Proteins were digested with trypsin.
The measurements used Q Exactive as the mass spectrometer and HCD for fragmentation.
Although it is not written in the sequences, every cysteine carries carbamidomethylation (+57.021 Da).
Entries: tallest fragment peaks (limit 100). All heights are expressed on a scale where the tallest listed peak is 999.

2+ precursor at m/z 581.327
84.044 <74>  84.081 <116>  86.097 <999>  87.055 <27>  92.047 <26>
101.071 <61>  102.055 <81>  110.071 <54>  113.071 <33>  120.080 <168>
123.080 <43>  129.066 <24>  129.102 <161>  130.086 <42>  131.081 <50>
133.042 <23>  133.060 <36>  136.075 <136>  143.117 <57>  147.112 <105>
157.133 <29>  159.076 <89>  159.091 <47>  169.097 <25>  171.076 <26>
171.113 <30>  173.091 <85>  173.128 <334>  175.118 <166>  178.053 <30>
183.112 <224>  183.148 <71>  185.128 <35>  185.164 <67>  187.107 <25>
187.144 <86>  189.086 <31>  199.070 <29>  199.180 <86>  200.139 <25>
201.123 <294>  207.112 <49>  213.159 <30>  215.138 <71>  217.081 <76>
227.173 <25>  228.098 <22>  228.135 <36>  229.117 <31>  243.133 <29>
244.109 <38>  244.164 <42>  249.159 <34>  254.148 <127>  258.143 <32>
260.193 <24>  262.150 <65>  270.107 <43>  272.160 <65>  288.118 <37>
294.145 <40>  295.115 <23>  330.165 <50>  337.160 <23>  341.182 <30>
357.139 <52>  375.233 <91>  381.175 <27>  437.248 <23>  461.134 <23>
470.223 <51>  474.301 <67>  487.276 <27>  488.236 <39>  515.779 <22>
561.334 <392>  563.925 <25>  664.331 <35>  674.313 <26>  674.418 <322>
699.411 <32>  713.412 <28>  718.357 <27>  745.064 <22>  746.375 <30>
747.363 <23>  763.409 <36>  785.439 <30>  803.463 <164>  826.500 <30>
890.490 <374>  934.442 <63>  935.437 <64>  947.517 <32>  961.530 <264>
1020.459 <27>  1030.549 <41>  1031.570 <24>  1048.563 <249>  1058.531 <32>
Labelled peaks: 175.118 y1, 262.150 y2, 375.233 y3, 474.301 y4, 561.334 y5, 674.418 y6, 803.463 y7, 890.490 y8, 961.530 y9, 1048.563 y10, 201.123 b2, 272.160 b3, 488.236 b5, 1030.549 y10-18, 515.779 y10-18^2+, 183.112 b2-18, 254.148 b3-18, 341.182 b4-18, 470.223 b5-18, 173.128 a2, 244.164 a3, 131.081 int. SA-28, 159.076 int. SA, 169.097 int. SV-18, 185.164 int. VI-28, 187.107 int. SV, 189.086 int. SE-28, 199.070 int. SE-18, 213.159 int. VI, 215.138 int. EI-28, 217.081 int. SE, 243.133 int. EI, 270.107 int. ASE-18, 288.118 int. ASE, 330.165 int. SEI, 84.044 immonium E-18, 86.097 immonium L/I, 102.055 immonium E
Sequence: LSASEISVISR, 0.99
Modified residues: none | Share of listed intensity explained: 65% | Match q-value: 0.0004 | Neutral mass: 1160.639 Da